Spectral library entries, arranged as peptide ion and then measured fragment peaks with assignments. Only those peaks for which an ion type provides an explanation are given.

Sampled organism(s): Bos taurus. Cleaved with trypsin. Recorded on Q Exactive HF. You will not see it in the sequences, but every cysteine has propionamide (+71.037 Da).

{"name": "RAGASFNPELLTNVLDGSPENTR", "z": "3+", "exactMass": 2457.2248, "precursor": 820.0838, "mass": [175.118, 216.098, 227.103, 315.167, 340.185, 428.249, 465.725, 513.758, 522.266, 578.807, 616.304, 620.323, 629.334, 677.345, 703.336, 704.349, 727.381, 735.893, 736.390, 760.358, 858.364, 875.381, 930.442, 988.464, 1043.526, 1087.536, 1156.614, 1184.544, 1201.582, 1257.659, 1302.622], "relInt": [14, 11, 17, 10, 10, 12, 25, 9, 35, 16, 56, 21, 10, 15, 13, 54, 8, 33, 34, 82, 9, 71, 55, 100, 52, 21, 31, 8, 23, 9, 17], "label": ["y1", "internal TN", "internal PE", "internal TNV", "internal PEL", "internal LTNV", "b9++", "b10-NH3++", "b10++", "b11++", "y5", "b12-H2O++", "b12++", "b13-H2O++", "y6", "b7", "b14-NH3++", "b14++", "b14++ isotope", "y7", "y8-NH3", "y8", "b9", "y9", "b10", "y10", "b11", "y11-NH3", "y11", "b12", "y12"]}
Posterior probability: 0.99

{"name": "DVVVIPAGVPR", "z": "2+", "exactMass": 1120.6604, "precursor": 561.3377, "mass": [86.097, 88.040, 175.119, 187.107, 199.144, 215.103, 272.171, 298.679, 314.171, 413.238, 596.350, 709.434, 808.505, 907.571], "relInt": [100, 4, 3, 9, 5, 24, 3, 5, 31, 11, 36, 8, 10, 3], "label": ["imm(L/I)", "a1", "y1", "a2", "internal VV", "b2", "y2", "y6++", "b3", "b4", "y6", "y7", "y8", "y9"]}
Posterior probability: 0.99

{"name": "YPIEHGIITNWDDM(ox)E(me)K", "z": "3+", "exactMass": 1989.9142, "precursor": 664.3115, "mass": [147.113, 159.091, 233.128, 418.657, 437.205, 488.236, 552.232, 603.256, 667.257, 711.347, 789.340, 853.333, 882.429, 903.384, 914.434, 923.498, 967.371, 1004.428, 1068.429], "relInt": [39, 91, 50, 48, 48, 41, 52, 50, 100, 38, 47, 88, 36, 43, 51, 51, 64, 40, 56], "label": ["y1", "imm(W)", "a2", "y6-NH3++", "y3", "y4-CH4SO", "y4", "y5-CH4SO", "y5", "b12-H2O++", "y6-CH4SO", "y6", "y15-CH4SO++", "y7-CH4SO", "y15++", "b8", "y7", "y8-CH4SO", "y8"]}
Posterior probability: 0.90

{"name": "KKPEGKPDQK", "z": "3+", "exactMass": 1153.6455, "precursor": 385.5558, "mass": [84.045, 84.081, 101.107, 129.102, 130.086, 147.113, 186.123, 199.107, 213.086, 227.102, 240.170, 244.129, 257.160, 257.196, 258.144, 275.170, 284.123, 326.195, 341.145, 379.879, 412.218, 432.233, 440.745, 449.735, 487.250, 513.780, 540.313, 624.299, 672.369, 801.410], "relInt": [5, 100, 4, 75, 10, 15, 7, 5, 6, 10, 6, 8, 14, 6, 22, 15, 3, 10, 4, 13, 9, 5, 9, 25, 24, 6, 4, 11, 6, 4], "label": ["imm(E-H2O)", "imm(K-NH3)", "a1", "b2++", "y1-NH3", "y1", "internal GK", "internal PE-CO", "internal PD", "internal PE", "b2-NH3", "y4++", "y2-H2O", "b2", "y2-NH3", "y2", "internal PEG", "b6-NH3++", "internal PDQ", "prec-NH3+++", "internal KPEG", "b8-NH3++", "b8++", "y8++", "y4", "y9++", "b5", "internal PEGKPD", "y6", "y7"]}
Posterior probability: 0.99

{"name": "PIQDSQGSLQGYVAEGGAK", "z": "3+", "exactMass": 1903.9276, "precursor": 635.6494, "mass": [136.076, 147.112, 183.149, 201.124, 242.149, 300.154, 332.192, 339.206, 454.231, 461.236, 532.273, 631.335, 726.334, 794.391, 795.370, 796.361, 813.372, 851.424, 962.452, 979.479], "relInt": [51, 20, 17, 14, 28, 21, 23, 14, 16, 18, 59, 53, 13, 18, 41, 18, 24, 100, 22, 27], "label": ["imm(Y)", "y1", "a2", "y2-NH3", "internal IQ", "internal VAE", "y4", "b3", "b4", "y5", "y6", "y7", "b7", "y8", "b8-H2O", "b8-NH3", "b8", "y9", "y10-NH3", "y10"]}
Posterior probability: 0.99